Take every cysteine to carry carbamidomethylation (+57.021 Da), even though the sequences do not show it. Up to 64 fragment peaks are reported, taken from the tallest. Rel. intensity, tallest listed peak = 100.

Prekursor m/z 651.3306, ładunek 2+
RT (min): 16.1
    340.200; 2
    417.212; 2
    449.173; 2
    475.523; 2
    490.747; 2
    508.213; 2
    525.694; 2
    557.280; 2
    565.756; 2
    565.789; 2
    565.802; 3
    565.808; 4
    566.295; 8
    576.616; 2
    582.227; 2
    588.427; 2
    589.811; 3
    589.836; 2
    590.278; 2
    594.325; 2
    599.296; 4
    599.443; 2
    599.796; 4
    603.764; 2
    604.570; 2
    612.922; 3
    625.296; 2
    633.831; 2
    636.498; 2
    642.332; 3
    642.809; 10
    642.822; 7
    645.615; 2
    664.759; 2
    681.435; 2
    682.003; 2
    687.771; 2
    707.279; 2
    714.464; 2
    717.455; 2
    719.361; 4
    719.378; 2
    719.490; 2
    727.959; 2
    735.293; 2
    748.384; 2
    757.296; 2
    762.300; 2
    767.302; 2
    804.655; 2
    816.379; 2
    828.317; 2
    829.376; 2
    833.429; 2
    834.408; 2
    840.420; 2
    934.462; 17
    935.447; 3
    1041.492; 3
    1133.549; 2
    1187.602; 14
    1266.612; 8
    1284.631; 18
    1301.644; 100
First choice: NGPVTNKEEASR (very high, 99%)
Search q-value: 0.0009
Precursor neutral mass: 1300.647 Da
Fragment matches:
y_6	719.361
y_7²⁺	417.212
y_8	934.462
y_10²⁺	565.789
y_11	1187.602
b_8	840.420
y_7-NH3	816.379
y_10-NH3²⁺	557.280
precursor-H2O²⁺	642.332
precursor-NH3²⁺	642.809
precursor	1301.644

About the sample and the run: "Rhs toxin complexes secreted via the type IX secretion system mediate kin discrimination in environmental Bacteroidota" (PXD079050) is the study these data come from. Organism of origin: Chryseobacterium nematophagum. Recorded for this sample: material: culture supernatant (secreted proteins); genotype: wild type; time: overnight culture; extract: TCA precipitation. Proteins were digested with trypsin. Instrument of acquisition: timsTOF HT.